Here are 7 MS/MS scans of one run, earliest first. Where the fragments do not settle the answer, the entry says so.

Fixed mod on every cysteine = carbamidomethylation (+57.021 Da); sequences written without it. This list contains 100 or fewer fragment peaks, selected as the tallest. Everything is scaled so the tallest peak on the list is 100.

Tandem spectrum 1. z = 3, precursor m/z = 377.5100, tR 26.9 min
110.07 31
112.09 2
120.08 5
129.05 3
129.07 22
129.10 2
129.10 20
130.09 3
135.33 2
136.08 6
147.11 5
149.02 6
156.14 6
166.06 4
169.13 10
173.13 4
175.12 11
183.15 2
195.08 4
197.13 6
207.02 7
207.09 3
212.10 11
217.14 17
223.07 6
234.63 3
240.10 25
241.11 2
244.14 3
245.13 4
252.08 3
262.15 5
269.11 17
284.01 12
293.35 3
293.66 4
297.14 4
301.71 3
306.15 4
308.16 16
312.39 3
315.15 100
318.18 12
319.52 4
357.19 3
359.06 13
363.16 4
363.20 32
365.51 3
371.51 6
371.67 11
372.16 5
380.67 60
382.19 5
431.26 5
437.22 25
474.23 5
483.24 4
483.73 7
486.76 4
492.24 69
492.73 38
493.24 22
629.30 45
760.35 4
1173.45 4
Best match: Q[Deamidated]QLMHETSR - possible, 45%; or QQ[Deamidated]LMHETSR - unlikely, 35%; or QQLMHETSR selected as M+1 - unlikely, 10%
Species: Homo sapiens
Peak labels under the best match: 175.12: y(1) +R, 262.15: y(2) +S, 363.20: y(3) +T, 492.24: y(4) +E, 629.30: y(5) +H, 315.15: y(5)^2, 760.35: y(6) +M, 380.67: y(6)^2, 437.22: y(7)^2 +L, 245.13: y(2)-NH3, 474.23: y(4)-H2O, 306.15: y(5)-H2O^2, 371.67: y(6)-H2O^2, 372.16: y(6)-NH3^2, 492.73: y(8)-NH3^2, 240.10: b(2)-H2O, 371.51: precursor-H2O^3, 269.11: internal-MH, 382.19: internal-LMH, 110.07: imm(H), 112.09: imm(R-NH3)

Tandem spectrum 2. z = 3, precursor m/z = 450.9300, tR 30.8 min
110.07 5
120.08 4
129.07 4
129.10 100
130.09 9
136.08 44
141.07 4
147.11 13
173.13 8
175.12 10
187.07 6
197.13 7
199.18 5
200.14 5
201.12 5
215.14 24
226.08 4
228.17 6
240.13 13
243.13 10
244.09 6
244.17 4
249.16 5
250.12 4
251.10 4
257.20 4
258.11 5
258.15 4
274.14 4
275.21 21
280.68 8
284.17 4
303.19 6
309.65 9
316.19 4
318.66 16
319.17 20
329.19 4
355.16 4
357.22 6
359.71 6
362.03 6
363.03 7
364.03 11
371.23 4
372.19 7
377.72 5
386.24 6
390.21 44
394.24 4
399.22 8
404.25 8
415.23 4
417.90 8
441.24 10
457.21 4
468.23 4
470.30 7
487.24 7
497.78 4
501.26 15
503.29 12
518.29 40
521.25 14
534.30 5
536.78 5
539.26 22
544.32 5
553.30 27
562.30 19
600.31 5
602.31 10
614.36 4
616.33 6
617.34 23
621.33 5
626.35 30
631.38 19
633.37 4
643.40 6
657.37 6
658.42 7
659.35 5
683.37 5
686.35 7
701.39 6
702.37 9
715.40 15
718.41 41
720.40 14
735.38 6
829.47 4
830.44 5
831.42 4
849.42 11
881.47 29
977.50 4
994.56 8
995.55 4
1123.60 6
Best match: VKELYSLNEKK - probable, 90%
Modifications: none
Explained intensity: 61%
Species: Homo sapiens
Residues the ladder does not order: none
Peak labels: 147.11: y(1) +K, 275.21: y(2) +K, 404.25: y(3) +E, 518.29: y(4) +N, 631.38: y(5) +L, 316.19: y(5)^2, 718.41: y(6) +S, 359.71: y(6)^2, 881.47: y(7) +Y, 441.24: y(7)^2, 994.56: y(8) +L, 497.78: y(8)^2, 1123.60: y(9) +E, 562.30: y(9)^2, 626.35: y(10)^2 +K, 417.90: y(10)^3, 228.17: b(2) +VK, 357.22: b(3) +E, 470.30: b(4) +L, 633.37: b(5) +Y, 720.40: b(6) +S, 129.10: y(1)-H2O, 130.09: y(1)-NH3, 257.20: y(2)-H2O, 386.24: y(3)-H2O, 501.26: y(4)-NH3, 614.36: y(5)-NH3, 701.39: y(6)-NH3, 553.30: y(9)-H2O^2, 617.34: y(10)-H2O^2, 616.33: b(5)-NH3, 702.37: b(6)-H2O, 173.13: internal-SL-CO, 201.12: internal-SL, 215.14: internal-EL-CO, 226.08: internal-NE-H2O, 240.13: internal-KE-H2O, 243.13: internal-EL, 244.09: internal-NE, 251.10: internal-YS, 258.15: internal-KE, 371.23: internal-KEL, 372.19: internal-NEK, 534.30: internal-KELY, 136.08: imm(Y)

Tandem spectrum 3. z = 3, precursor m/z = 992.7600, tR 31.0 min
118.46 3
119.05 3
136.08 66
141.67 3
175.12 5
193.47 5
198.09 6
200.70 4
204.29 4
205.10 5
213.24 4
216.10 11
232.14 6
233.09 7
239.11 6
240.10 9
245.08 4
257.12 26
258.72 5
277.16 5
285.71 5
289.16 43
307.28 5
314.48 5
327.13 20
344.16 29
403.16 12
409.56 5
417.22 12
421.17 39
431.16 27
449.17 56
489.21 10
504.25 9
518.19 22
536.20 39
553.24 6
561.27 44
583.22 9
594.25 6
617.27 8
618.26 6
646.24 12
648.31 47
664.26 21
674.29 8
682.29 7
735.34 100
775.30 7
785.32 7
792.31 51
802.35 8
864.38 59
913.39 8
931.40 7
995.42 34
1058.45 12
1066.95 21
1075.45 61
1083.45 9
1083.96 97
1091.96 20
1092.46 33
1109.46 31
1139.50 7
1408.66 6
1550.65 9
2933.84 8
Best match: QSSYSQQPYNNQGQQQNMESSGSQGGR selected as M+1 - probable, 90%
Modifications: none
Explained intensity: 69%
Species: Homo sapiens
Residues the ladder does not order: Q1-S2, S3-Q7, P8-Q12, G13-Q16
Peak labels: 175.12: y(1) +R, 232.14: y(2) +G, 289.16: y(3) +G, 417.22: y(4) +Q, 504.25: y(5) +S, 561.27: y(6) +G, 648.31: y(7) +S, 735.34: y(8) +S, 864.38: y(9) +E, 995.42: y(10) +M, 1109.46: y(11) +N, 1550.65: y(15), 1083.96: y(20)^2, 216.10: b(2) +QS, 489.21: y(10)-H2O^2, 674.29: y(13)-H2O^2, 1075.45: y(20)-NH3^2, 198.09: b(2)-H2O, 449.17: b(4)-NH3, 536.20: b(5)-NH3, 664.26: b(6)-NH3, 792.31: b(7)-NH3, 257.12: internal-QQ, 344.16: internal-SQQ, 617.27: internal-PYNNQ, 136.08: imm(Y)

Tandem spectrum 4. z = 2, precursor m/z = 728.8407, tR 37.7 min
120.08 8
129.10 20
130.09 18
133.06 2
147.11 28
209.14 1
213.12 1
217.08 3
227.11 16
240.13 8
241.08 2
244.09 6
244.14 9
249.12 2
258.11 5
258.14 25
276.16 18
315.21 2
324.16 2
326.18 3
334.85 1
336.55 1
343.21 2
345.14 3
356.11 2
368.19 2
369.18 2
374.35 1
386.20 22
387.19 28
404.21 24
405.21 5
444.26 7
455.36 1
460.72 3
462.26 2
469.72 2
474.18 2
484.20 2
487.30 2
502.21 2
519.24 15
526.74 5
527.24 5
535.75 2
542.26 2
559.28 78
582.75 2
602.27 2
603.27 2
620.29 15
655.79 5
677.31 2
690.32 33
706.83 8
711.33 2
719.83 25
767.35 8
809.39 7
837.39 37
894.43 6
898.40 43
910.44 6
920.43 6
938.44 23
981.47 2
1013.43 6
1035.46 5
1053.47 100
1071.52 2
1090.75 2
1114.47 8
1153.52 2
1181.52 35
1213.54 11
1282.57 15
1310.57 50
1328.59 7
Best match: SRVTDMFTDQEK - confident, 99%
Modifications: none
Explained intensity: 91%
Species: Homo sapiens
Residues the ladder does not order: S1-R2
Peak labels: 147.11: y(1) +K, 276.16: y(2) +E, 404.21: y(3) +Q, 519.24: y(4) +D, 620.29: y(5) +T, 767.35: y(6) +F, 898.40: y(7) +M, 1013.43: y(8) +D, 1114.47: y(9) +T, 1213.54: y(10) +V, 244.14: b(2) +SR, 343.21: b(3) +V, 444.26: b(4) +T, 559.28: b(5) +D, 690.32: b(6) +M, 837.39: b(7) +F, 938.44: b(8) +T, 469.72: b(8)^2, 1053.47: b(9) +D, 527.24: b(9)^2, 1181.52: b(10) +Q, 1310.57: b(11) +E, 655.79: b(11)^2, 129.10: y(1)-H2O, 130.09: y(1)-NH3, 258.14: y(2)-H2O, 386.20: y(3)-H2O, 387.19: y(3)-NH3, 502.21: y(4)-NH3, 602.27: y(5)-H2O, 603.27: y(5)-NH3, 227.11: b(2)-NH3, 326.18: b(3)-NH3, 920.43: b(8)-H2O, 460.72: b(8)-H2O^2, 1035.46: b(9)-H2O, 582.75: b(10)-NH3^2, 315.21: a(3), 809.39: a(7), 910.44: a(8), 1282.57: a(11), 719.83: precursor-H2O^2, 217.08: internal-TD, 244.09: internal-DQ, 249.12: internal-FT, 258.11: internal-QE, 345.14: internal-TDQ, 474.18: internal-TDQE, 120.08: imm(F)

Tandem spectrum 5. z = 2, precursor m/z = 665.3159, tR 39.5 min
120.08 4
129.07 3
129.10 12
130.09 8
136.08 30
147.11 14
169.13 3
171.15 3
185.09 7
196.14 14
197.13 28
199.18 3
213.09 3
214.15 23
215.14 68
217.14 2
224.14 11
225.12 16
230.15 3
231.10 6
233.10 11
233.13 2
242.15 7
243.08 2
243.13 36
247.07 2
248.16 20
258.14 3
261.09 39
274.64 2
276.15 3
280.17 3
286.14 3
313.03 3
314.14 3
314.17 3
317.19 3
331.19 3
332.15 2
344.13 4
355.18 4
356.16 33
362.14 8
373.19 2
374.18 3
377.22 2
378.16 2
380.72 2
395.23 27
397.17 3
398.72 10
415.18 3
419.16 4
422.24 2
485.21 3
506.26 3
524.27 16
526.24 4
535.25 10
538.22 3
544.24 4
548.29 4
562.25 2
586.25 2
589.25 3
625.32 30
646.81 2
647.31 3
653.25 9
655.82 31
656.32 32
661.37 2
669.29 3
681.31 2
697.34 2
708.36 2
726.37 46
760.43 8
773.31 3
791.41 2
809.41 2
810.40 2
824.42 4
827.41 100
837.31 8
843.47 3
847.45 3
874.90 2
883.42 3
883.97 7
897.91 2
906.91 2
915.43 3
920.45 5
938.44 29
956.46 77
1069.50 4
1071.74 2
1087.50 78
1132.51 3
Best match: Q[Deamidated]LMETTTEFTK - probable, 95%; or QLMETTTEFTK selected as M+1 - unlikely, 5%
Modifications: deamidation on Q1
Explained intensity: 66%
Species: Homo sapiens
Residues the ladder does not order: Q1-L2
Peak labels under the best match: 147.11: y(1) +K, 248.16: y(2) +T, 395.23: y(3) +F, 524.27: y(4) +E, 625.32: y(5) +T, 726.37: y(6) +T, 827.41: y(7) +T, 956.46: y(8) +E, 1087.50: y(9) +M, 243.13: b(2) +Q[Deamidated]L, 374.18: b(3) +M, 129.10: y(1)-H2O, 130.09: y(1)-NH3, 230.15: y(2)-H2O, 377.22: y(3)-H2O, 506.26: y(4)-H2O, 708.36: y(6)-H2O, 809.41: y(7)-H2O, 938.44: y(8)-H2O, 535.25: y(9)-H2O^2, 225.12: b(2)-H2O, 356.16: b(3)-H2O, 485.21: b(4)-H2O, 215.14: a(2), 213.09: internal-ET-H2O, 231.10: internal-ET, 233.10: internal-ME-CO, 243.08: internal-ME-H2O, 261.09: internal-ME, 314.14: internal-ETT-H2O, 332.15: internal-ETT, 344.13: internal-MET-H2O, 362.14: internal-MET, 378.16: internal-TEF, 120.08: imm(F)

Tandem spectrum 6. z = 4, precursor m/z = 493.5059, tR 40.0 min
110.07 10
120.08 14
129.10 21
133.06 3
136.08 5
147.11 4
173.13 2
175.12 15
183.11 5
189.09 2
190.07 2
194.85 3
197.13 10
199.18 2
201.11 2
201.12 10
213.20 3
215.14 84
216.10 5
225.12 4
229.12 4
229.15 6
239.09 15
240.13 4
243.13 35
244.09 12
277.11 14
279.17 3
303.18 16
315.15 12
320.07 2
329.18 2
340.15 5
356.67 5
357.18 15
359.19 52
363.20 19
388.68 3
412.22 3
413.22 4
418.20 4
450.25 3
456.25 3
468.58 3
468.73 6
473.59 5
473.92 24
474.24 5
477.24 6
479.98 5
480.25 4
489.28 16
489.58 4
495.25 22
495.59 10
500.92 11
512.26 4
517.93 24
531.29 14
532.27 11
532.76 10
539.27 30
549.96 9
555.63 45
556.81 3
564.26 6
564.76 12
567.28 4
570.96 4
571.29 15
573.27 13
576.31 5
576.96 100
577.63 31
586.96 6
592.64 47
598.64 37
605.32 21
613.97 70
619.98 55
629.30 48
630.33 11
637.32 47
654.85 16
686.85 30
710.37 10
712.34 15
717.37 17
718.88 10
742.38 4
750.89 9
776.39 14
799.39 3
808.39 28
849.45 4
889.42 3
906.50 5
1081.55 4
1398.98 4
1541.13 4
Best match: IELDQVKQQLM[Oxidation]HETSR - confident, 99%
Modifications: oxidation on M11
Explained intensity: 49%
Species: Homo sapiens
Residues the ladder does not order: H12-E13, T14-S15
Peak labels: 175.12: y(1) +R, 363.20: y(3) +TS, 629.30: y(5) +HE, 315.15: y(5)^2, 388.68: y(6)^2 +M[Oxidation], 889.42: y(7) +L, 573.27: y(9)^2 +QQ, 637.32: y(10)^2 +K, 686.85: y(11)^2 +V, 750.89: y(12)^2 +Q, 500.92: y(12)^3, 808.39: y(13)^2 +D, 539.27: y(13)^3, 576.96: y(14)^3 +L, 619.98: y(15)^3 +E, 243.13: b(2) +IE, 712.34: y(6)-CH4SO, 356.67: y(6)-CH4SO^2, 564.26: y(9)-H2O^2, 564.76: y(9)-NH3^2, 605.32: y(10)-CH4SO^2, 654.85: y(11)-CH4SO^2, 718.88: y(12)-CH4SO^2, 742.38: y(12)-NH3^2, 799.39: y(13)-H2O^2, 225.12: b(2)-H2O, 215.14: a(2), 189.09: internal-TS, 201.12: internal-LD-CO, 216.10: internal-DQ-CO, 229.12: internal-LD, 244.09: internal-DQ, 357.18: internal-LDQ, 456.25: internal-LDQV, 110.07: imm(H)

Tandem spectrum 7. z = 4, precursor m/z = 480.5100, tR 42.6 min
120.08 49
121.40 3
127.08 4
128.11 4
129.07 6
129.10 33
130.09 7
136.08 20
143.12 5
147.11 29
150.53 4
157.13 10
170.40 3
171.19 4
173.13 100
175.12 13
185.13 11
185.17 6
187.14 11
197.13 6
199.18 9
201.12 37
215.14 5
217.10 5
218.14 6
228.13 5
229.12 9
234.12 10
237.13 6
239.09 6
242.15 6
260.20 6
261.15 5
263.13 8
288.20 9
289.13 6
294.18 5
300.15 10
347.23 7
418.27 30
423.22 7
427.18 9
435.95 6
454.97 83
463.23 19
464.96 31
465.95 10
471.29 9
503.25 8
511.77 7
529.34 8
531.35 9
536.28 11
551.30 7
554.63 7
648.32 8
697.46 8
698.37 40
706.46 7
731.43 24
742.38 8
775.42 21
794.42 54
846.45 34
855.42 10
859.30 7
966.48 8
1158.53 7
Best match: SIISETSNKIDAEIASLK - probable, 90%
Modifications: none
Explained intensity: 39%
Species: Homo sapiens
Residues the ladder does not order: S1-I2, I3-I10, A12-E13
Peak labels: 147.11: y(1) +K, 260.20: y(2) +L, 347.23: y(3) +S, 418.27: y(4) +A, 531.35: y(5) +I, 731.43: y(7) +AE, 846.45: y(8) +D, 201.12: b(2) +SI, 129.10: y(1)-H2O, 130.09: y(1)-NH3, 794.42: y(15)-H2O^2, 742.38: b(14)-H2O^2, 173.13: a(2), 300.15: internal-IDA

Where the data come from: Sample species: Homo sapiens. Proteins were cut into peptides with trypsin. The technique used to fragment the peptides was HCD.